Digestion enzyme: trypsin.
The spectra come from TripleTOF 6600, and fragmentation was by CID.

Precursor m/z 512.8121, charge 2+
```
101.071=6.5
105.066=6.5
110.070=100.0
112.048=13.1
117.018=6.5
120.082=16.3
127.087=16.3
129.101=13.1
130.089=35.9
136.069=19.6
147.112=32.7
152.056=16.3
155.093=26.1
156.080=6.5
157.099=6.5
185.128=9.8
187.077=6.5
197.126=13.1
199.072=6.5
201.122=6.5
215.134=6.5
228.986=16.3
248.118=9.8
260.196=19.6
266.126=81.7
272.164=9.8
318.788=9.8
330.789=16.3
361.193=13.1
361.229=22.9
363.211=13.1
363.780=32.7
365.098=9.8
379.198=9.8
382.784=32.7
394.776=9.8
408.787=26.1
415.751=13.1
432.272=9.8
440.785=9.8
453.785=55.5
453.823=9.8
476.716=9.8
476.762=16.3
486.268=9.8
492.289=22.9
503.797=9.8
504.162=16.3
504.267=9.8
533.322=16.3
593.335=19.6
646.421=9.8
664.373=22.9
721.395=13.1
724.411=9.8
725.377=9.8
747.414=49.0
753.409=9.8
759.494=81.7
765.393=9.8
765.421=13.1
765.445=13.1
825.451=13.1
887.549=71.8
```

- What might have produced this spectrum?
  HQLITATIK (99%)

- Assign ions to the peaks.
  y1 = 147.112 | y2 = 260.196 | y5 = 533.322 | y7 = 759.494 | y8 = 887.549 | b2 = 266.126 | b4 = 492.289 | b5 = 593.335 | b6 = 664.373 | b7 = 765.421 | y1-H2O = 129.101 | y1-NH3 = 130.089 | b3-H2O = 361.193 | b7-H2O = 747.414 | precursor-H2O++ = 503.797 | immonium Q = 101.071 | immonium H = 110.070

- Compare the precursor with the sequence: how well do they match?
  Since the calculated m/z is 512.8111, the error works out to +1.9 ppm.